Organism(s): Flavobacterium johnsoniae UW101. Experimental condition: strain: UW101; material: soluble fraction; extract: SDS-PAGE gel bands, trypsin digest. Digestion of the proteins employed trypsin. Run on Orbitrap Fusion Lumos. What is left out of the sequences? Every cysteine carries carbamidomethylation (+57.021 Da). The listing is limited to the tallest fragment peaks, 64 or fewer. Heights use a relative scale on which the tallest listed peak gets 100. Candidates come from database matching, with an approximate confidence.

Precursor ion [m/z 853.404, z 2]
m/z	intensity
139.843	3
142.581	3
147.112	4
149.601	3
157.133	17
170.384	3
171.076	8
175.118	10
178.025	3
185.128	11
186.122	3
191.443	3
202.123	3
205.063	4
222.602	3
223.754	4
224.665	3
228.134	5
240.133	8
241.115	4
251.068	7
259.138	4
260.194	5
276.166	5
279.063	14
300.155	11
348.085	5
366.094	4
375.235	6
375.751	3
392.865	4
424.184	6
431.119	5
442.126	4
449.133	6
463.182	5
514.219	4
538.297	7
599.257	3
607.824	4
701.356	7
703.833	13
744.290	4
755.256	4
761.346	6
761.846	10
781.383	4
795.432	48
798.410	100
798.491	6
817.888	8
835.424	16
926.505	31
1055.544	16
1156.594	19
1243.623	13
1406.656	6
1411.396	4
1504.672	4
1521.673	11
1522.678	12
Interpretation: ALDM[Dioxidation]STEKPYYVTR 0.90
Modifications: dioxidation on M4; Monoisotopic mass: 1704.8029 Da; Share of listed intensity explained: 67%; Cleavages seen: 13 of 13; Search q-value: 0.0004; Protein's organism: Flavobacterium johnsoniae
Marked peaks: {"157.133": "a2", "175.118": "y1", "185.128": "b2", "251.068": "internal M[Dioxidation]S", "259.138": "y2-NH3", "276.166": "y2", "279.063": "internal DM[Dioxidation]", "300.155": "b3", "348.085": "internal DM[Dioxidation]S-H2O", "366.094": "internal DM[Dioxidation]S", "375.235": "y3", "424.184": "internal PYY", "463.182": "b4", "538.297": "y4", "701.356": "y5", "703.833": "y11++", "761.346": "y12++", "761.846": "y12++ 13C", "781.383": "y6-NH3", "798.410": "y6", "817.888": "y13++", "926.505": "y7", "1055.544": "y8", "1156.594": "y9", "1243.623": "y10", "1406.656": "y11", "1504.672": "y12-NH3", "1521.673": "y12", "1522.678": "y12 13C"}